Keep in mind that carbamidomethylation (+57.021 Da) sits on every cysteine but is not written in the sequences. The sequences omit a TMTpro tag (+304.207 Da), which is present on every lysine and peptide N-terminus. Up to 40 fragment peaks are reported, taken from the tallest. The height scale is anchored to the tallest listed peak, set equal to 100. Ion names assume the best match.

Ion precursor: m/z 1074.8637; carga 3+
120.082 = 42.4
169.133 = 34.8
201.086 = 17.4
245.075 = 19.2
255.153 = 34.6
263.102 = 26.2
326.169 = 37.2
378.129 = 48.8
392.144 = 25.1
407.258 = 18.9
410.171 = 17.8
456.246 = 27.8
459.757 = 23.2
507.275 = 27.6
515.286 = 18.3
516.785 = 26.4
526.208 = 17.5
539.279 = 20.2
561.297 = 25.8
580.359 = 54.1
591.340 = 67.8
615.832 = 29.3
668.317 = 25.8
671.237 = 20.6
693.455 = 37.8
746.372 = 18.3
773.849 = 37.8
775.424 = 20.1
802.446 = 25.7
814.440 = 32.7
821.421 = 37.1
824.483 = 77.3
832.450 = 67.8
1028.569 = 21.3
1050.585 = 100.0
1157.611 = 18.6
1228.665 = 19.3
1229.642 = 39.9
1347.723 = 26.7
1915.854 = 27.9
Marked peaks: 580.359 y2+ +EK; 693.455 y3+ +L; 824.483 y4+ +M; 1050.585 y6+ +PE; 591.340 b3+ +ANT; 775.424 b5+ +PS; 832.450 b6+ +G; 1028.569 b8+ +PV; 1157.611 b9+ +E; 1228.665 b10+ +A; 516.785 y6-H2O++; 814.440 b6-H2O+; 201.086 internal EA; 245.075 internal DE; 263.102 internal FD; 326.169 internal PVE; 378.129 internal DFD; 392.144 internal FDE; 410.171 internal FDF; 120.082 imm F
Top candidate: ANTPSGPVEAFDFDEYQPEMLEK
Probability correct: 90%
Alternatives: none
Formula: C132[13C]14H218N28[15N]4O47S
Calculated monoisotopic mass: 3221.5724 Da
Matched intensity: 59%
Bonds covered: 10 of 22
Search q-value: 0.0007
Organism: Homo sapiens
Precursor neutral mass: 3221.569 Da
Termini: one end was not made by the enzyme

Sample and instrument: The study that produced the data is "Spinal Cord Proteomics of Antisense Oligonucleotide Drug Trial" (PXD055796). The sample was sourced from Homo sapiens. The sample: run type: fraction series; material: spinal cord tissue; extract: high-pH reversed-phase peptide fraction; fraction: 60. The protease here was trypsin. Spectra from Orbitrap Astral, fragmentation method HCD.